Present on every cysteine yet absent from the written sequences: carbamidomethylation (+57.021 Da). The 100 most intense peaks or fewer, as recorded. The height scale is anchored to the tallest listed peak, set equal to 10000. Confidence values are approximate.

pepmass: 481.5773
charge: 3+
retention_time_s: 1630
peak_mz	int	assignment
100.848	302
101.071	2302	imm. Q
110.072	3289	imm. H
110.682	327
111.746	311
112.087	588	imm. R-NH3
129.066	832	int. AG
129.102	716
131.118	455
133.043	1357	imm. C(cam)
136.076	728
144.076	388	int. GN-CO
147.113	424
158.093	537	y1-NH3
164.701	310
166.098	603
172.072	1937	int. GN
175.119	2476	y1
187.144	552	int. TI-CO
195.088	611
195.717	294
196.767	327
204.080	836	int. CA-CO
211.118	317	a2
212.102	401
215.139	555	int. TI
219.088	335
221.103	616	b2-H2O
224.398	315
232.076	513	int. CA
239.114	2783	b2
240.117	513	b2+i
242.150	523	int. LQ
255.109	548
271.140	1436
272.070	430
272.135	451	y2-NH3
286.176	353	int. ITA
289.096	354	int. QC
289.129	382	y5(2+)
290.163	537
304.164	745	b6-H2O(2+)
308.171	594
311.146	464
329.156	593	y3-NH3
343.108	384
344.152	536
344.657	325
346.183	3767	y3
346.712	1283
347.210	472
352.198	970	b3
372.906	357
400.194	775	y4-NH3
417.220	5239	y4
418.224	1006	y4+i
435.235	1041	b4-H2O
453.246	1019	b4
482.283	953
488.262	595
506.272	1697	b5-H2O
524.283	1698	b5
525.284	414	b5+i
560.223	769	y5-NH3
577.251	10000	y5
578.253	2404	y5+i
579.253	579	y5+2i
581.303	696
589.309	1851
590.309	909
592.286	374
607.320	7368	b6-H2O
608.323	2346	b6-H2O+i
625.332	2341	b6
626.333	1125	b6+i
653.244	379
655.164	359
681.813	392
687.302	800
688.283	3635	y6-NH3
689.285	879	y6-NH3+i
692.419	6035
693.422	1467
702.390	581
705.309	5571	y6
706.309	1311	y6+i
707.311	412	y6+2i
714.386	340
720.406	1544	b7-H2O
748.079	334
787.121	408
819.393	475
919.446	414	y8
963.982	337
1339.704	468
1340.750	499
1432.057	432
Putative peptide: HTITATLQCAGNR
Conf.: 0.99
Other candidates: none
PTMs: only the fixed ones; Theoretical neutral mass: 1441.7096 Da; Explained intensity: 72%; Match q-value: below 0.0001; Taxon: Dicentrarchus labrax; Observed mass: 1441.710 Da; Stretches of unproven order: H1-T2, G11-N12

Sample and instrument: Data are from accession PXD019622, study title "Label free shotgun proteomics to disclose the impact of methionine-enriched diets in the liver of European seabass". In terms of species, the sample is from Dicentrarchus labrax. Experimental condition: material: liver; time: 85 days of feeding. The digestion used trypsin. Instrument | Q Exactive.